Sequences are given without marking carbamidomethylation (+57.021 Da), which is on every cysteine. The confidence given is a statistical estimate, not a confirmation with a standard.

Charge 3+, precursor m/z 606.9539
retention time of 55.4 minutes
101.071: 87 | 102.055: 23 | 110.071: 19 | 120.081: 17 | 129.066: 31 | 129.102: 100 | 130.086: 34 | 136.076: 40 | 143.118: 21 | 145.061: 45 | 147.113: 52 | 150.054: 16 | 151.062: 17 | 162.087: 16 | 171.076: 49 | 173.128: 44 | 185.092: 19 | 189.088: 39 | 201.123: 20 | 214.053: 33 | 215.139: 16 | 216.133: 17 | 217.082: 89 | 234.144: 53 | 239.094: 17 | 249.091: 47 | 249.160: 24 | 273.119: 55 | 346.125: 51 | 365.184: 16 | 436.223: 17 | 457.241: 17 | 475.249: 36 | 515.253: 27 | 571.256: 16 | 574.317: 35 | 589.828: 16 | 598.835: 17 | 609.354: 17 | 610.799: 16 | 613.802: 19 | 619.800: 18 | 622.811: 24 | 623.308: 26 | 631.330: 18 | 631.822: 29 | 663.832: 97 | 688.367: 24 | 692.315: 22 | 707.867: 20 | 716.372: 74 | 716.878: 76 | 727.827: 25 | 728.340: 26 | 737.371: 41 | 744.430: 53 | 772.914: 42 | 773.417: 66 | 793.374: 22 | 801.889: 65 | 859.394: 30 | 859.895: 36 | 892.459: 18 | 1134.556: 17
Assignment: TDEFPRHGSNIEAMSK [99%]
PTMs: none; Monoisotopic mass: 1817.8366 Da; Precursor mass error: +1.8 ppm; Share of listed intensity explained: 41%; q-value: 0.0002; Neutral mass: 1817.840 Da; Order taken from the database: P5-N10, I11-E12
Fragment annotation:
  102.06 imm(E)
  110.07 imm(H)
  120.08 imm(F)
  129.10 y1-H2O
  130.09 y1-NH3
  147.11 y1
  189.09 a2
  216.13 y2-H2O
  217.08 b2
  234.14 y2
  346.13 b3
  365.18 y3
  436.22 y4
  571.26 b10 2+
  663.83 y12 2+
  692.32 b12 2+
  727.83 b13 2+
  728.34 b6-H2O
  737.37 y13 2+
  793.37 y14-NH3 2+
  801.89 y14 2+
  859.39 y15 2+
  859.90 y15 2+ isotope

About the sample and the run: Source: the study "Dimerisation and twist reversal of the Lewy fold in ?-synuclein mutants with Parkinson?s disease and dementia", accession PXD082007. Sample species: Homo sapiens. The sample: material: brain; extract: sarkosyl-insoluble fraction; method: label-free LC-MS/MS, Q Exactive Plus. Cleavage enzyme: trypsin. Precursor fragmentation: HCD.